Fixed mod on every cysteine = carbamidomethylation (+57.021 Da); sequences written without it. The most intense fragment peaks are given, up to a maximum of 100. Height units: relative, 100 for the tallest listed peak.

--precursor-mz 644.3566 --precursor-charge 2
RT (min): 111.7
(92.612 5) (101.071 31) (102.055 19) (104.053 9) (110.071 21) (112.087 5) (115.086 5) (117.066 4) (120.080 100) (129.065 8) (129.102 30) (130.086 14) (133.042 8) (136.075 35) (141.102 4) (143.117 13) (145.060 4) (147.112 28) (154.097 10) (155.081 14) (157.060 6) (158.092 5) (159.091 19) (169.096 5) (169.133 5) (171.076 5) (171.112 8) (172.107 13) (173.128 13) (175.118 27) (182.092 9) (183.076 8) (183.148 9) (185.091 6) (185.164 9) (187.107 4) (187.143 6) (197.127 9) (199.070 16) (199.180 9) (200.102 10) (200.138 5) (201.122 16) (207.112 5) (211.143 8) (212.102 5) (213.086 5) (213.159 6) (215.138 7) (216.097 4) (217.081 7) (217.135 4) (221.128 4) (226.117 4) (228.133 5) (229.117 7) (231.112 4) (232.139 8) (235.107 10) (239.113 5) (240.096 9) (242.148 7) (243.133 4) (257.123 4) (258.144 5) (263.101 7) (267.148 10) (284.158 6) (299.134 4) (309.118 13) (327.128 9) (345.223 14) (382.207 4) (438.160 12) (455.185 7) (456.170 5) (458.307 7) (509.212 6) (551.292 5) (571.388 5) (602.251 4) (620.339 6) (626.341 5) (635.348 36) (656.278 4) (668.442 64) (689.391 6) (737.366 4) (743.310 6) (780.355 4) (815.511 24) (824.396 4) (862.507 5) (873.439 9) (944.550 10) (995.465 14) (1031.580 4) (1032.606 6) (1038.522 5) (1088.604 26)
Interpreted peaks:
a1: 101.071
immonium E: 102.055
immonium R-17: 112.087
GS-28 internal: 117.066
immonium F: 120.080
AG internal: 129.065
LG-28 internal: 143.117
GS internal: 145.060
y1-17: 158.092
LG internal: 171.112
a2: 172.107
y1: 175.118
b2-18: 182.092
b2-17: 183.076
PL-28 internal: 183.148
SE-18 internal: 199.070
b2: 200.102
PL internal: 211.143
AGS internal: 216.097
SE internal: 217.081
y2: 232.139
b3-18: 239.113
b3-17: 240.096
b3: 257.123
b4-17: 327.128
y3: 345.223
b5-18: 455.185
b5-17: 456.170
y4: 458.307
y5: 571.388
b6-18: 602.251
parent-18(2+): 635.348
y6: 668.442
y7: 815.511
y8: 944.550
y9: 1031.580
y10: 1088.604
Call: QAGSEFPLILGR (0.99)
Molecular formula: C58H94N16O17; Calculated monoisotopic mass: 1286.6983 Da; Backbone bonds with an ion: 10 of 11; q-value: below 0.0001; Organism: Sparus aurata; Neutral mass: 1286.699 Da

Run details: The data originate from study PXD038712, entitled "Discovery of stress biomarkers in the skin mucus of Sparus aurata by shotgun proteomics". Source organism: Sparus aurata. The sample: material: skin mucus; treatment: hypoxia. The protease here was trypsin. The instrument in this experiment was Q Exactive.